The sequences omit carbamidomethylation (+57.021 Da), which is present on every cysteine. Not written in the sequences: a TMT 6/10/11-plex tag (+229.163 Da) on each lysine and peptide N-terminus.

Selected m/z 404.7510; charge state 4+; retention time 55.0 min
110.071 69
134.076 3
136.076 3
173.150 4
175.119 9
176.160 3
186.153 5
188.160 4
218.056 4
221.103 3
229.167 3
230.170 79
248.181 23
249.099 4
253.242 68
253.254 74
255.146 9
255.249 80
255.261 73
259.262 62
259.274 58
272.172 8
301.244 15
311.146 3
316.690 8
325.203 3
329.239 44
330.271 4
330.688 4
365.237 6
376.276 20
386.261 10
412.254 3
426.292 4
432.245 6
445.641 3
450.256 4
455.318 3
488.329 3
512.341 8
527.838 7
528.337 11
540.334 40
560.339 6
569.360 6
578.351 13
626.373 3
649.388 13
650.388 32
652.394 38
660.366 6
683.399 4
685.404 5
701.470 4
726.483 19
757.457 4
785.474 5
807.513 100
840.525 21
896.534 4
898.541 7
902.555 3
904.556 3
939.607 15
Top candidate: VPNHVNPKPR
Assignment confidence: near certain, 99%
Modifications: only the fixed ones; Precursor mass error: +1.5 ppm; Bond coverage: 7 of 9; Source protein: Mab-21-like HhH/H2TH-like domain-containing protein (MGAL_10B012060, A0A8B6H2G5); Location: 211-220; Precursor neutral mass: 1614.975 Da
Assignments:
110.071 69 Imm-H
134.076 3 n/a
136.076 3 n/a
173.150 4 n/a
175.119 9 y1+
176.160 3 n/a
186.153 5 n/a
188.160 4 n/a
218.056 4 n/a
221.103 3 n/a
229.167 3 n/a
230.170 79 cleaved tag
248.181 23 n/a
249.099 4 n/a
253.242 68 n/a
253.254 74 n/a
255.146 9 y2-NH3+
255.249 80 n/a
255.261 73 n/a
259.262 62 n/a
259.274 58 n/a
272.172 8 y2+
301.244 15 a1+
311.146 3 n/a
316.690 8 n/a
325.203 3 n/a
329.239 44 b1+
330.271 4 n/a
330.688 4 b4-NH3++
365.237 6 n/a
376.276 20 n/a
386.261 10 n/a
412.254 3 y5-NH3++
426.292 4 b2+
432.245 6 n/a
445.641 3 n/a
450.256 4 n/a
455.318 3 n/a
488.329 3 n/a
512.341 8 a3+
527.838 7 n/a
528.337 11 n/a
540.334 40 b3+
560.339 6 n/a
569.360 6 int(NPK)
578.351 13 n/a
626.373 3 n/a
649.388 13 n/a
650.388 32 n/a
652.394 38 n/a
660.366 6 b4-NH3+
683.399 4 n/a
685.404 5 n/a
701.470 4 n/a
726.483 19 y4+
757.457 4 n/a
785.474 5 n/a
807.513 100 n/a
840.525 21 y5+
896.534 4 n/a
898.541 7 n/a
902.555 3 n/a
904.556 3 n/a
939.607 15 n/a

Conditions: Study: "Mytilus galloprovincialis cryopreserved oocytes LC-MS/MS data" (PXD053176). The sample material stems from Mytilus galloprovincialis. Sample conditions: material: oocytes; multiplexed conditions: seawater control, DMSO 1.5 M, ethylene glycol 1.5 M, each cryoprotectant with flash freezing or monitored slow freezing; fraction: 7. Protease used: trypsin. The mass spectrometer used for acquisition was LTQ Orbitrap Elite.